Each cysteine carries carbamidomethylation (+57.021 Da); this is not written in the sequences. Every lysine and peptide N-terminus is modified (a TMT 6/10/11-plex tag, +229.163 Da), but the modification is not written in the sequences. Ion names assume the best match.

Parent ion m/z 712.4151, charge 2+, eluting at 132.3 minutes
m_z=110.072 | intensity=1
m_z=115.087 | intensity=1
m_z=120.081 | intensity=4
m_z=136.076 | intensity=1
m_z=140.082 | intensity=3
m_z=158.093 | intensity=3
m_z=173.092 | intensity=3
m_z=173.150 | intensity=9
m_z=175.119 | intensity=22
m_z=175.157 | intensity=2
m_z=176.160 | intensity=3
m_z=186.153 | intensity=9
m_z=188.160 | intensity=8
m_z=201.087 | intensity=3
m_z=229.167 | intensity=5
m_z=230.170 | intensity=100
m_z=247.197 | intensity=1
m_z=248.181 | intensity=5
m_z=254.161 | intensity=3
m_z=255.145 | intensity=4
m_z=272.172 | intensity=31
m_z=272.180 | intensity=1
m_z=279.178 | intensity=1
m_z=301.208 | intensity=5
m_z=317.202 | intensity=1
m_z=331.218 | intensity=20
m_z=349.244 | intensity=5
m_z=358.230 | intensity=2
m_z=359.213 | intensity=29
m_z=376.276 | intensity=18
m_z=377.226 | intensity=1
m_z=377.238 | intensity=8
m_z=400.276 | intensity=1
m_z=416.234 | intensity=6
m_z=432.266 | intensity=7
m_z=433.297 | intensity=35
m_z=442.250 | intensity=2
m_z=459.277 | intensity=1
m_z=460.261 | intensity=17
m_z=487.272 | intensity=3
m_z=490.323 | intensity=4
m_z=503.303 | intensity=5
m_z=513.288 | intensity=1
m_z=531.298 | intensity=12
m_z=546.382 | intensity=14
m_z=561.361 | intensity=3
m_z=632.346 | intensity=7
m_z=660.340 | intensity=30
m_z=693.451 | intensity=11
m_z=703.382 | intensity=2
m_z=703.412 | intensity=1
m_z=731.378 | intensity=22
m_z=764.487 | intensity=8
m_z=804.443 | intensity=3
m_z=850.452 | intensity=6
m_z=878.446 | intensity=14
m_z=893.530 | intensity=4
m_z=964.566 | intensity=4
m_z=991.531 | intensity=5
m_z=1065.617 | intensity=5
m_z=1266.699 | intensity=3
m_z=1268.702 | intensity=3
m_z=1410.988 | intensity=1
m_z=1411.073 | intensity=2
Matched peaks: 376.276 is y1 +K, 433.297 is y2 +G, 546.382 is y3 +L, 693.451 is y4 +F, 764.487 is y5 +A, 893.530 is y6 +E, 964.566 is y7 +A, 1065.617 is y8 +T, 359.213 is b1 +E, 460.261 is b2 +T, 531.298 is b3 +A, 660.340 is b4 +E, 731.378 is b5 +A, 878.446 is b6 +F, 991.531 is b7 +L, 442.250 is b2-H2O, 513.288 is b3-H2O, 331.218 is a1, 432.266 is a2, 503.303 is a3, 632.346 is a4, 703.382 is a5, 850.452 is a6, 703.412 is parent-H2O²⁺, 173.092 is TA internal, 201.087 is AE internal, 120.081 is imm(F), 230.170 is whole tag
Sequences that fit: {"ETAEAFLGK": 0.99}
PTMs: only the fixed ones
Formula: C59[13C]8H108N12[15N]2O19
Calculated mass: 1422.8124 Da
Precursor error: +2.3 ppm
Backbone bonds with an ion: 8 of 8
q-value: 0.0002
Observed mass: 1422.816 Da
Order not fixed by the main ion series: none

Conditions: The sample under study is from Emiliania huxleyi. The sample was digested using trypsin. Mass spectrometer: Q Exactive HF. Fragmentation method: HCD.